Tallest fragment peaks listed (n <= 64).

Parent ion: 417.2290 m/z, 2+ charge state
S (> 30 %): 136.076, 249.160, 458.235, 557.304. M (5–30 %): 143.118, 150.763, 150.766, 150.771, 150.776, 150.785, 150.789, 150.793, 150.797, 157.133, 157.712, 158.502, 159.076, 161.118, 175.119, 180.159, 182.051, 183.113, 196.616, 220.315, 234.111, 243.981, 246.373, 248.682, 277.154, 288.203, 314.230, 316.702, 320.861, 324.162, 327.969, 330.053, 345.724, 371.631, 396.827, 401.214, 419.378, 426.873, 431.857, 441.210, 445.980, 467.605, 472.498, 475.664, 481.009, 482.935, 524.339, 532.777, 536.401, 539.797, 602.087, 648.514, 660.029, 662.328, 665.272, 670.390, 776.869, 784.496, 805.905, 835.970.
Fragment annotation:
y1 175.119
y3 401.214
y4 458.235
y5 557.304
y6 670.390
b2 277.154
y4-NH3 441.210
a2 249.160
imm(Y) 136.076
Best match: YLVGPER
Probability correct: 0.99
Modifications: none
Molecular formula: C38H60N10O11
Monoisotopic mass: 832.4443 Da
Precursor mass error: -1.0 ppm
Protein match: RING-type E3 ubiquitin transferase (CHLRE_09g398350v5, A0A2K3DD15)
Residues: 865-871
Neutral mass: 832.443 Da
Stretches of unproven order: P5-E6

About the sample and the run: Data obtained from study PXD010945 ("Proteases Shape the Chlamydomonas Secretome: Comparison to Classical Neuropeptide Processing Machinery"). Material from Chlamydomonas reinhardtii was analysed. Soluble mating secretome separated by SDS-PAGE, gel slices in-gel digested with trypsin; nanoUPLC C18 reversed-phase, 3-35% acetonitrile gradient, Orbitrap Fusion DDA; Mascot search. Experimental condition: material: soluble secretome of mating gametes; extract: SDS-PAGE gel slice, tryptic digest. For digestion, trypsin was used. Note that the instrument was Orbitrap Fusion.